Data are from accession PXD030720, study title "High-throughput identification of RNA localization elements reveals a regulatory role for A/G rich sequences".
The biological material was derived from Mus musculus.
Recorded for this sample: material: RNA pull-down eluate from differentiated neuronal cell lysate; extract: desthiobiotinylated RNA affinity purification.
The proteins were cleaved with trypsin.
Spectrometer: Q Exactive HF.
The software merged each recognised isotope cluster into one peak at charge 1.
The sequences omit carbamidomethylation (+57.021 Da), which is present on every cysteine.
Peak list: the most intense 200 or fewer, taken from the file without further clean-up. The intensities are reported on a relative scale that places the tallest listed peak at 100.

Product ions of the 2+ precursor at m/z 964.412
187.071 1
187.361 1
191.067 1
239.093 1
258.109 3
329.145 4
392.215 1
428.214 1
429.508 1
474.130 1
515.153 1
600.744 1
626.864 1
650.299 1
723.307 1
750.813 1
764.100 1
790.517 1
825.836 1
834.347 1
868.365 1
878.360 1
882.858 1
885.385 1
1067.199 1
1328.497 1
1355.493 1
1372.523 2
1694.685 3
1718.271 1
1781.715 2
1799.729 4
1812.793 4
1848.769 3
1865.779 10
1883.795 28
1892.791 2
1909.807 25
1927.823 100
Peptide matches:
1. DAAAVKPTENNEEESASK + a calcium ion in place of two protons (+37.947 Da) (site open) (about even, 40%)
Observed mass: 1926.809 Da
What each peak is:
ion	m/z
y4	392.22
y6	650.30
y12	1372.52
y13++	750.81
y17	1812.79
b2	187.07
b3	258.11
b4	329.15
b5	428.21
b16	1694.69
b17	1781.72
y12-NH3	1355.49
precursor	1927.82